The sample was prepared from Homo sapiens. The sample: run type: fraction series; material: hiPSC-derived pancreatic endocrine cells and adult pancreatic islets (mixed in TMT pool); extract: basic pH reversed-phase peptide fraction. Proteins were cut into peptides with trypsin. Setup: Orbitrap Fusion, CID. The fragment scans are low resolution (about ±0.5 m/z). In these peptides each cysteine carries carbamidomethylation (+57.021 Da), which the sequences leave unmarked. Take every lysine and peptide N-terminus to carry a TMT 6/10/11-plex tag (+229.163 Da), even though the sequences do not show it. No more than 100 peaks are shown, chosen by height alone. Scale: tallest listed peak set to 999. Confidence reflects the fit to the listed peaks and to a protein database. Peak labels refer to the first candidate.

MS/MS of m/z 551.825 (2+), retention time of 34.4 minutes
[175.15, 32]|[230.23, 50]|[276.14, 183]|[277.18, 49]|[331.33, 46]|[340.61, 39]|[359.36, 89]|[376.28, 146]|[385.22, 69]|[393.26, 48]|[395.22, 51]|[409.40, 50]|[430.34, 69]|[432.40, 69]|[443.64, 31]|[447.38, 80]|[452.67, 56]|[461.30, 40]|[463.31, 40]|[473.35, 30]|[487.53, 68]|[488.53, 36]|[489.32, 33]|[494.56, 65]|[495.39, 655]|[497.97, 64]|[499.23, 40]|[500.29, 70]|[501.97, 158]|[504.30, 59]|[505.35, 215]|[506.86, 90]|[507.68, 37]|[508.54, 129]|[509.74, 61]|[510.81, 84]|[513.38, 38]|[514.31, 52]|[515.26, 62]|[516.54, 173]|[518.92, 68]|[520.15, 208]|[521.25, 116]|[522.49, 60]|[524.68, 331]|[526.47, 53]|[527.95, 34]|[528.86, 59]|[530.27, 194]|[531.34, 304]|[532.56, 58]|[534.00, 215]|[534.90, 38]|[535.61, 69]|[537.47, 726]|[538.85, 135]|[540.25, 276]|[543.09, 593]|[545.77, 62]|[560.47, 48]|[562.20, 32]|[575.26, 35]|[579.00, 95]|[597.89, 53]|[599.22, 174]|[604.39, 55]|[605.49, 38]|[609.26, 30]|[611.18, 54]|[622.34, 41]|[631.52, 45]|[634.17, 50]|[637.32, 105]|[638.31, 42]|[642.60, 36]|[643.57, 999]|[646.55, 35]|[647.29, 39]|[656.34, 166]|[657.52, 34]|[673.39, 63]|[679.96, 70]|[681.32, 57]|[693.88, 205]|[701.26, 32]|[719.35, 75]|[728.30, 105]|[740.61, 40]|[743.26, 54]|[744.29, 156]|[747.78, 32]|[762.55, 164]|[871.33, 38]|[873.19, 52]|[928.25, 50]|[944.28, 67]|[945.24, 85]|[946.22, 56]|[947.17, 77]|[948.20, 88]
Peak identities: y1 at 175.15, y7 at 744.29, b4 at 656.34, b5 at 743.26, b6 at 871.33, a3 at 515.26, b4+i at 657.52
Best hit: EALISQGR - 0.90
Backbone bonds with an ion: 5 of 7
Protein match: Coiled-coil domain-containing protein 127 (CCDC127, Q96BQ5)
Order not fixed by the main ion series: A2-I4